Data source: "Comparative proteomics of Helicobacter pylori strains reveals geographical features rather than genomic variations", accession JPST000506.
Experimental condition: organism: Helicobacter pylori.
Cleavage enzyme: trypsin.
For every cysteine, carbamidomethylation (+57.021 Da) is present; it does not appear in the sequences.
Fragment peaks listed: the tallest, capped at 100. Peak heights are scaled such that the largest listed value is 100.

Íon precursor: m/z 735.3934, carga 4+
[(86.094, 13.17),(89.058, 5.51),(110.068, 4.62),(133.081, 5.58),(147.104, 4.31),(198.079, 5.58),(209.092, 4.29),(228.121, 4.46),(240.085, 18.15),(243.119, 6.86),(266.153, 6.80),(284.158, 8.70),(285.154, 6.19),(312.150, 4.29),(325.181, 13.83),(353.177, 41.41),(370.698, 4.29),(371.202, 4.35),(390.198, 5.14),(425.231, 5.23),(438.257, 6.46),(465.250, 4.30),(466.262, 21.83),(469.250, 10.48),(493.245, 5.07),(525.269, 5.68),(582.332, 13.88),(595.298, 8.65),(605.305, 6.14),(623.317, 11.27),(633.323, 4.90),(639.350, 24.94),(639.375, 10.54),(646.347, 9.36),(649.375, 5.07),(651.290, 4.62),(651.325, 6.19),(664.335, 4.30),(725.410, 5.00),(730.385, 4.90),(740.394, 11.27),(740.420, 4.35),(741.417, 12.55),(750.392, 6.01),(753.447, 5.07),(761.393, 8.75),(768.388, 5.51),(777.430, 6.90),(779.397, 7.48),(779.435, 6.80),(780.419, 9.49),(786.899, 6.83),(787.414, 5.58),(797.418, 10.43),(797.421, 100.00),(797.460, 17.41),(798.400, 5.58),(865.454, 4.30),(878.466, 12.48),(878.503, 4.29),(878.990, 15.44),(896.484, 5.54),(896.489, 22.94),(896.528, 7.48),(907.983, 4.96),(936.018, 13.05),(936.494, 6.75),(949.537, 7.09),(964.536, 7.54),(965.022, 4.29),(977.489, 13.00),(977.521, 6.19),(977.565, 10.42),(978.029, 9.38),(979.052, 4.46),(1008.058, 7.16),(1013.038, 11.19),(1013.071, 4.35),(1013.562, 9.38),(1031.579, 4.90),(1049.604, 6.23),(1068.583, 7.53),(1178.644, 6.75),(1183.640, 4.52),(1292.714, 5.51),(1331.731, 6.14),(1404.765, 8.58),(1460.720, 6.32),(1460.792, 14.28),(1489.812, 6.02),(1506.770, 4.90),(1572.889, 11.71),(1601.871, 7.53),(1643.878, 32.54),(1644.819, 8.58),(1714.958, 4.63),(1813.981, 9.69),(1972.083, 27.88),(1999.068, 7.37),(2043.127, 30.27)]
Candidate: [Gln->pyro-Glu]-QQILESLEHLRELAIGGTAVGTGLNAHK (secure, 99%)
Chemical formula: C128H212N38O41; Matched intensity: 49%; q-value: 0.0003; Species: Helicobacter pylori
Fragment ions: 86.094 -> Imm-L/I, 110.068 -> Imm-H, 285.154 -> GLN internal, 325.181 -> a(3)+, 353.177 -> b(3)+, 466.262 -> b(4)+, 469.250 -> y(4)+, 582.332 -> y(5)+, 595.298 -> b(5)+, 639.350 -> y(6)+, 664.335 -> b(6)-H2O+, 730.385 -> b(12)++, 740.394 -> y(7)+, 740.420 -> y(16)++, 797.421 -> y(8)+, 878.990 -> b(15)++, 896.489 -> y(9)+, 936.018 -> b(17)++, 949.537 -> y(10)-H2O+, 977.521 -> b(18)-H2O++, 978.029 -> b(18)-NH3++, 1008.058 -> y(20)++, 1013.038 -> b(19)-H2O++, 1068.583 -> y(11)+, 1292.714 -> b(25)++, 1643.878 -> b(14)+, 1813.981 -> b(16)+, 1972.083 -> b(18)+, 2043.127 -> b(19)+